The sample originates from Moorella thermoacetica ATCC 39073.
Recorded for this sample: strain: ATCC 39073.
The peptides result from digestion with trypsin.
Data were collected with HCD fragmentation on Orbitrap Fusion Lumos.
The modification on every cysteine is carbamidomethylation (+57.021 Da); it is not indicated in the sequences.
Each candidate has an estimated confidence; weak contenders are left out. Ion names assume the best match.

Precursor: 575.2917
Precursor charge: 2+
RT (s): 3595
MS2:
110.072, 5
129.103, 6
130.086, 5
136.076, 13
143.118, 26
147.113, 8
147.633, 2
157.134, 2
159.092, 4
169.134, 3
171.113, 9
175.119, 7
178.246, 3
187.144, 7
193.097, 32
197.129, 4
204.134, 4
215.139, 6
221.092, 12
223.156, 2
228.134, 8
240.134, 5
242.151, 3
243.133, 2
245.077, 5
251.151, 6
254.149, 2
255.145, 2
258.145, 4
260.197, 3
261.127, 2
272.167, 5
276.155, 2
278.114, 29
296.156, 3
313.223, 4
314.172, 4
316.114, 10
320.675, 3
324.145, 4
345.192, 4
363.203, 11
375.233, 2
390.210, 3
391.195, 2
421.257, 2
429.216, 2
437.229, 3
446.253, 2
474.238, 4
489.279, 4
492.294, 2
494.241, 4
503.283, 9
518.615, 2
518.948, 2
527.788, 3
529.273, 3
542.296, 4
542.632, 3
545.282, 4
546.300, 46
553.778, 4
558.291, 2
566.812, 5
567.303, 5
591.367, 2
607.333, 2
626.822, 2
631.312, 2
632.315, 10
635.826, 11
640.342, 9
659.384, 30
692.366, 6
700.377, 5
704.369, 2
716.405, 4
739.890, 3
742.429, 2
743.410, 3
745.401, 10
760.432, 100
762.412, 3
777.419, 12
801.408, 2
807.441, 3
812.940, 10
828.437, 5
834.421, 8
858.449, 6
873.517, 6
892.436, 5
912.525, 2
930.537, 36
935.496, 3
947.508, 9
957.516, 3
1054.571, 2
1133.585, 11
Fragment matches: y1 = 175.119, y4 = 545.282, y5 = 632.315, y6 = 745.401, y7 = 892.436, b3 = 258.145, y2-NH3 = 255.145, y7-CH4SO = 828.437, b3-H2O = 240.134, imm W = 159.092
Leading candidate: GSIM[+15.9949]LSSWPR (85%)
Formula: C50H80N14O15S
Theoretical neutral mass: 1148.5648 Da
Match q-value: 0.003
Stretches of unproven order: G1-I3, S7-P9